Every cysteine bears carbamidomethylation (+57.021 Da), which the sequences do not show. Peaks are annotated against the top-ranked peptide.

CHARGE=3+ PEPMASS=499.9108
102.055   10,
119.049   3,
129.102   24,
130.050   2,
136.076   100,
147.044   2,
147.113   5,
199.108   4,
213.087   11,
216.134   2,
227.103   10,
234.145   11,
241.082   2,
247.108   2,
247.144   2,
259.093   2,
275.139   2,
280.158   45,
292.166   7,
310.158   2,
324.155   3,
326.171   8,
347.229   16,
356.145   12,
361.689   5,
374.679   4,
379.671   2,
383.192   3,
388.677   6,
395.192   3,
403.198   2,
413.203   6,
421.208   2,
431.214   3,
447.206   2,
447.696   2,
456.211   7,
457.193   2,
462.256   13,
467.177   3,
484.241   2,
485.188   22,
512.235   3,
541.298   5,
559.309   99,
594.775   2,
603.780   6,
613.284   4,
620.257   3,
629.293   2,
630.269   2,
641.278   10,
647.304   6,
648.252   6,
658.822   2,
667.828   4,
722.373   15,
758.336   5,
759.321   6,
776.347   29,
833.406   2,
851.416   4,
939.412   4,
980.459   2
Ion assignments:
ion	m/z
imm(E)	102.055
y1-H2O	129.102
imm(Y)	136.076
y1	147.113
int PE-CO	199.108
int PD	213.087
y2-H2O	216.134
int PE	227.103
y2	234.145
int EE-H2O	241.082
int EE	259.093
b2-NH3	275.139
y5²⁺	280.158
b2	292.166
b5²⁺	324.155
int PDL	326.171
y3	347.229
int PEE	356.145
y6²⁺	361.689
b6-H2O²⁺	379.671
b6²⁺	388.677
int PDLS	413.203
y4	462.256
int KPEE	484.241
int PEEE	485.188
y5-H2O	541.298
y5	559.309
y10-H2O²⁺	594.775
y10²⁺	603.780
b5-H2O	629.293
b5	647.304
int PEEEY	648.252
y11-H2O²⁺	658.822
y11²⁺	667.828
y6	722.373
b6-H2O	758.336
b6-NH3	759.321
b6	776.347
y7-H2O	833.406
y7	851.416
b7	939.412
y8	980.459
Matches:
1. YKPEEEYPDLSK | 0.99
Modified residues: none
Chemical formula: C68H100N14O24
Monoisotopic mass: 1496.7035 Da
Precursor error: +4.7 ppm
Backbone bonds with an ion: 10 of 11
Organism: Homo sapiens
Measured neutral mass: 1496.711 Da

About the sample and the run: The sample was taken from Homo sapiens. Recorded for this sample: clinical group: histologically normal; time: adult; material: heart; extract: basic reversed-phase peptide fractionation; method: basic reversed-phase fractionation, LTQ Orbitrap Velos; fraction: 06. The experiment used HCD for fragmentation.